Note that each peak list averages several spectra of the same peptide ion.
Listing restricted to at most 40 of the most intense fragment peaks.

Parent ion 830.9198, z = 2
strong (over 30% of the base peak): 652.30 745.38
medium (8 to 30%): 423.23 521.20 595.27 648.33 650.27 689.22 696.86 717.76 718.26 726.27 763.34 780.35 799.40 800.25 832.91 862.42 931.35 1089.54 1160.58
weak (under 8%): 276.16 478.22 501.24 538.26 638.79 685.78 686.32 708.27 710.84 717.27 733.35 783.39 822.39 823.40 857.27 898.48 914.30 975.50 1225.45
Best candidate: IQC(+57.02)VANIVLGDSSER
Match confidence: very strong
Modifications: carbamidomethylation on C3; Chemical formula: C68H117N21O25S; Monoisotopic mass: 1659.8250 Da; Share of listed intensity explained: 23%; Backbone bonds with an ion: 7 of 14; Residues whose order the peaks leave open: I1-V4, G10-D11, S12-R15
Fragment annotation: 478.22 is y4 | 650.27 is y6 | 763.34 is y7 | 862.42 is y8 | 975.50 is y9 | 1089.54 is y10 | 1160.58 is y11 | 501.24 is b4 | 686.32 is b6 | 799.40 is b7 | 898.48 is b8 | 822.39 is precursor-NH3^2

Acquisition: Source species: Zea mays. Fragmentation = CID.